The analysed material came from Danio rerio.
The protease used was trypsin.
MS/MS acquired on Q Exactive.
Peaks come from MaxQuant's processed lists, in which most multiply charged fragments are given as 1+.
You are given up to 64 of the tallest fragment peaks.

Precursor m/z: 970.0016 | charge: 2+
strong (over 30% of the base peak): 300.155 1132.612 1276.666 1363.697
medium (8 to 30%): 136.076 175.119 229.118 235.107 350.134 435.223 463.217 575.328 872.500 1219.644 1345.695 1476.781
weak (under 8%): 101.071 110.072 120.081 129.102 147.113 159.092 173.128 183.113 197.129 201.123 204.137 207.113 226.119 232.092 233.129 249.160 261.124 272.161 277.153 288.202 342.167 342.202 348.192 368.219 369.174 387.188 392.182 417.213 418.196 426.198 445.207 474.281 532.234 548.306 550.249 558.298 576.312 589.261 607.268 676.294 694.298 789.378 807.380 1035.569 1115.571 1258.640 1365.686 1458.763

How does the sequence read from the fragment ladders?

At charge 2+, a precursor m/z of 970.0016 gives a neutral mass of 1937.989 Da.

In the y series, reading runs from the C-terminus and begins at water plus a proton (19.018):
y1 175.119: +156.101 = R
y2 288.202: +113.083 = L/I
y3 474.281: +186.079 = W
y4 575.328: +101.047 = T
y ion 872.500: +297.172 = a gap, not read here
y ion 1035.569: +163.069 = Y
y ion 1132.612: +97.043 = P
y ion 1219.644: +87.032 = S
y ion 1276.666: +57.022 = G
y ion 1363.697: +87.031 = S
y ion 1476.781: +113.084 = L/I
MH+ exceeds the last y ion by 462.21, corresponding to a gap, not read here

In the b series, reading runs from the N-terminus and begins at a proton (1.007):
b2 229.118: +228.111 = tentatively D + L/I, or E + V, or M + P, order unknown
b3 300.155: +71.037 = A
b4 463.217: +163.062 = Y
b ion 807.380: +344.163 = a gap, not read here

Result: <228.111>AYLSGSPY<297.172>TWLR, incomplete where a mass is shown. Any L could be I.

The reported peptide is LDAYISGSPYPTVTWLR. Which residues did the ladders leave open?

LD weighs 228.111, for the gap of 228.111.
PTV weighs 297.169, for the gap of 297.172.
Its calculated mass is 1937.989 Da, and the precursor gives 1937.989.

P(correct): 99%
Matched peaks: 136.076 = Imm-Y; 159.092 = Imm-W; 175.119 = y1+; 201.123 = a2+; 207.113 = internal AY-CO; 229.118 = b2+; 232.092 = internal SGS; 233.129 = internal PY-CO; 235.107 = internal AY; 249.160 = internal YI-CO; 261.124 = internal PY; 272.161 = a3+; 277.153 = internal YI; 288.202 = y2+; 300.155 = b3+; 348.192 = internal AYI; 350.134 = internal DAY; 435.223 = a4+; 445.207 = b4-H2O+; 463.217 = b4+; 474.281 = y3+; 575.328 = y4+; 789.378 = b8-H2O+; 807.380 = b8+; 872.500 = y7+; 1035.569 = y8+; 1132.612 = y9+; 1219.644 = y10+; 1276.666 = y11+; 1345.695 = y12-H2O+; 1363.697 = y12+; 1458.763 = y13-H2O+; 1476.781 = y13+